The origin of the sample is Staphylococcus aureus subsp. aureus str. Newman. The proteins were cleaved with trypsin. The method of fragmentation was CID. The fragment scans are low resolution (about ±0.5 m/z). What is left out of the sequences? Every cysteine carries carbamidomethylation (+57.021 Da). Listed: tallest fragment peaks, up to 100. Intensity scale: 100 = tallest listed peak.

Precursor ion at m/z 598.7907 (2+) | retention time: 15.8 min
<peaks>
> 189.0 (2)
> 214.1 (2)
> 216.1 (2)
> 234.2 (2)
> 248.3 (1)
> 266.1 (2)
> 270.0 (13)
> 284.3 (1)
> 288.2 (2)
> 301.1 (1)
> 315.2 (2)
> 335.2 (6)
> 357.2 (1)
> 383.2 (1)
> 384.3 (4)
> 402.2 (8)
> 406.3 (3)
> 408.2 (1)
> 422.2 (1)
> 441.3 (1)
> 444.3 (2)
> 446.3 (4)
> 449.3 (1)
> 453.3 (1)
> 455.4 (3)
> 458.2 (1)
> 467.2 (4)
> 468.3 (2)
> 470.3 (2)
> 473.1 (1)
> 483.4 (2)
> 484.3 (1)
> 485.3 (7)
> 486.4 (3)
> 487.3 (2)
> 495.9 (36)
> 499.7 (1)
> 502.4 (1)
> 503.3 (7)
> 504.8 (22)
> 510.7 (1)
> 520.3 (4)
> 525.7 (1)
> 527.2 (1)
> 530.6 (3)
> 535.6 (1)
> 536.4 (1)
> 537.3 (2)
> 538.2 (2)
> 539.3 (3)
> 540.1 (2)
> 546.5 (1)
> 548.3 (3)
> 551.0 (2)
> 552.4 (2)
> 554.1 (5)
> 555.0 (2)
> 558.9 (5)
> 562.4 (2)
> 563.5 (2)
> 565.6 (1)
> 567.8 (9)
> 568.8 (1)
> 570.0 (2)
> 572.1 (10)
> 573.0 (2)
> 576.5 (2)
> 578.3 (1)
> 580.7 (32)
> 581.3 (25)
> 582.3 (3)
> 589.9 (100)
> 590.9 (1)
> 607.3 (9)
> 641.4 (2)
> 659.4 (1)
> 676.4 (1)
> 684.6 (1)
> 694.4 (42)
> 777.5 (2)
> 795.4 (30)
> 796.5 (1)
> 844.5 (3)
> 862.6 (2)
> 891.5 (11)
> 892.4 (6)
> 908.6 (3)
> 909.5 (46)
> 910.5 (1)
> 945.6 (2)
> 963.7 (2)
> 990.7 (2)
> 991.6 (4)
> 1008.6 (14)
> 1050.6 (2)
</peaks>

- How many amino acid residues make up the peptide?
  The peptide has 12 residues.

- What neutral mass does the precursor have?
  1195.567 Da, i.e. (m/z − 1.00728) × 2.

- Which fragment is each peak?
  335.2  y(3)+
406.3  y(4)+
520.3  y(5)+
607.3  y(6)+
694.4  y(7)+
795.4  y(8)+
909.5  y(9)+
455.4  y(9)++
1008.6  y(10)+
504.8  y(10)++
548.3  y(11)++
402.2  b(4)+
891.5  y(9)-H2O+
495.9  y(10)-H2O++
384.3  b(4)-H2O+
485.3  b(5)-H2O+
844.5  b(9)-H2O+
589.9  precursor-H2O++
796.5  y(8)+ isotope
910.5  y(9)+ isotope

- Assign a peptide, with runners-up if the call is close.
  TSVNTSSNATSK
Confidence: 99%

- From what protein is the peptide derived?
  Cell division protein FtsZ (ftsZ, P0A031), residues 333 to 344 (other genes whose proteins hold it: 2).

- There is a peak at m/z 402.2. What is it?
  m/z 402.2 is identified as b(4)+, representing the first 4 residues (TSVN), charge 1+.

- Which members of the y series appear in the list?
  y3, y4, y5, y6, y7, y8, y9, y10 and y11.